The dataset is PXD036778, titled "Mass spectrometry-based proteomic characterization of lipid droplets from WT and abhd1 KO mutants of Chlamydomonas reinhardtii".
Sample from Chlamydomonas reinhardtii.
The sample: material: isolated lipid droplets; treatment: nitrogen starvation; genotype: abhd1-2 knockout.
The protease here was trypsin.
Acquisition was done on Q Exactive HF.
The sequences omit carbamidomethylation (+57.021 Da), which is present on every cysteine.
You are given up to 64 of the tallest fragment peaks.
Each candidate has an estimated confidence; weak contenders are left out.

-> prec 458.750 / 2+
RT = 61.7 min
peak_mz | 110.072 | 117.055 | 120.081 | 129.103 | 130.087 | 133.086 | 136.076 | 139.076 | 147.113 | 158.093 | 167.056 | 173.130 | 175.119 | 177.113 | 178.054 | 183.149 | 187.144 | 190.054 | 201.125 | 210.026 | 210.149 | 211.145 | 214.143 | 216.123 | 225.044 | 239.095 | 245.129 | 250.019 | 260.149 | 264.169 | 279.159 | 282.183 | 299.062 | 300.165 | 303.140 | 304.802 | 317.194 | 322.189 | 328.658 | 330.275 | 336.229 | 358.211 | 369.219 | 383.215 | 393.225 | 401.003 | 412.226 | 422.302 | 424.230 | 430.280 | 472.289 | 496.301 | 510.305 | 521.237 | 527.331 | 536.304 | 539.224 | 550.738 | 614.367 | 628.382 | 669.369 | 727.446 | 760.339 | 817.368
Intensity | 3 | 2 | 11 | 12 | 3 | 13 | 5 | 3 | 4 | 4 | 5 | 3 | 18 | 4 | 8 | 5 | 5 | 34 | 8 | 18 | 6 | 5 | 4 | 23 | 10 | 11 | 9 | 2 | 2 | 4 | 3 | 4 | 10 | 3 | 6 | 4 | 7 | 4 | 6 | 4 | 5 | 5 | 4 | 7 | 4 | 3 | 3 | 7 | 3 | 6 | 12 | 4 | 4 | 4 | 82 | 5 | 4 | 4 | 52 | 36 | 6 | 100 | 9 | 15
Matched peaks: {"158.093": "y1-NH3", "173.130": "int LS-CO", "175.119": "y1", "183.149": "int PI-CO", "190.054": "b1", "201.125": "int LS", "211.145": "int PI", "264.169": "y5++", "282.183": "int PIA", "300.165": "y3-NH3", "303.140": "b2", "317.194": "y3", "430.280": "y4", "510.305": "y5-NH3", "527.331": "y5", "614.367": "y6", "727.446": "y7"}
Matches: {"[+42.0106]-M[+15.9949]LSPIAAR": 0.99}
Chemical formula: C39H69N11O12S
Calculated mass: 915.4848 Da
Intensity explained: 51%
Backbone bonds with an ion: 6 of 7
Order not shown by the fragments: none